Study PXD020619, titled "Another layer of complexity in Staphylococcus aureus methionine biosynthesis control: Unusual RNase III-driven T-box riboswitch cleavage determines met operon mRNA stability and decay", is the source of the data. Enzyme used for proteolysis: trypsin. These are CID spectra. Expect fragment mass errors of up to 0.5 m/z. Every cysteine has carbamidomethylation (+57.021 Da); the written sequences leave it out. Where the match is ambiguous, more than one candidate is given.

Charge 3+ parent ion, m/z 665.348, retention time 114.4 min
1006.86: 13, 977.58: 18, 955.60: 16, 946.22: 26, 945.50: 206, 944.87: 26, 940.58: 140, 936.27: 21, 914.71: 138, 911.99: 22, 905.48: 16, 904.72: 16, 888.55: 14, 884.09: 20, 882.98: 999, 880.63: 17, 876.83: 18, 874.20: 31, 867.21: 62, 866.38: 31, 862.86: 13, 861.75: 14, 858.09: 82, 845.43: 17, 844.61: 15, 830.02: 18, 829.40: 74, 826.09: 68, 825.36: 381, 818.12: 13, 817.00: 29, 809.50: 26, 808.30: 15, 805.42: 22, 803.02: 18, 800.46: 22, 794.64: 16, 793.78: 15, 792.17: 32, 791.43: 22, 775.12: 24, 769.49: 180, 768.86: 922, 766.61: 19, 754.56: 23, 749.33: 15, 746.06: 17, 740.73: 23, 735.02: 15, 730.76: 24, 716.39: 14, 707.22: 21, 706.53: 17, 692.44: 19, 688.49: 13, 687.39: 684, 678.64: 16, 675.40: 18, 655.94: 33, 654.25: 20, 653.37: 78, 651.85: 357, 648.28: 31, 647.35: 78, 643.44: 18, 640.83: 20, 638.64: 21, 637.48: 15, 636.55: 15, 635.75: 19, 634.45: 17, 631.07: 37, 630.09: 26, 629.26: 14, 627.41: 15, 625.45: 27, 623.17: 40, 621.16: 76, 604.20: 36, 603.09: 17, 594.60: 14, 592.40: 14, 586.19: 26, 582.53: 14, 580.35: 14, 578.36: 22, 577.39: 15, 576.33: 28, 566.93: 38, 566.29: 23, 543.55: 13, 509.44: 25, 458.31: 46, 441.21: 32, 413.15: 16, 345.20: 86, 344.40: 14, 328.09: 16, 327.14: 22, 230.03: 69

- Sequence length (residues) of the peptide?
  The peptide has 17 residues.

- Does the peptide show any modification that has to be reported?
  Yes, modified as follows: a heavy SILAC label on K14 and a heavy SILAC label on R17.

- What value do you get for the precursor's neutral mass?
  With 1.00728 as the proton mass, (m/z − 1.00728) × 3 = 1993.022 Da.

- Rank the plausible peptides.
  * NDDLYAGIDLINNK(+8.01)LER(+10.01) - 0.99

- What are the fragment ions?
  230.03 -> b2, 327.14 -> b3-H2O, 345.20 -> b3, 441.21 -> b4-NH3, 458.31 -> b4, 509.44 -> y8^2, 566.93 -> y9^2, 604.20 -> b5-NH3, 621.16 -> b5, 651.85 -> y11^2, 687.39 -> y12^2, 768.86 -> y13^2, 791.43 -> y6, 825.36 -> y14^2, 882.98 -> y15^2, 940.58 -> y16^2

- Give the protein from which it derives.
  Ribosome hibernation promotion factor (hpf, Q99VM3), residues 71 to 87.

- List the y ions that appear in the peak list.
  y6, y8, y9, y11, y12, y13, y14, y15 and y16.

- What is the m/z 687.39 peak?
  m/z 687.39: y12^2, the last 12 residues (AGIDLINNKLER), charge 2+.

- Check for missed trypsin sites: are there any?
  There are none.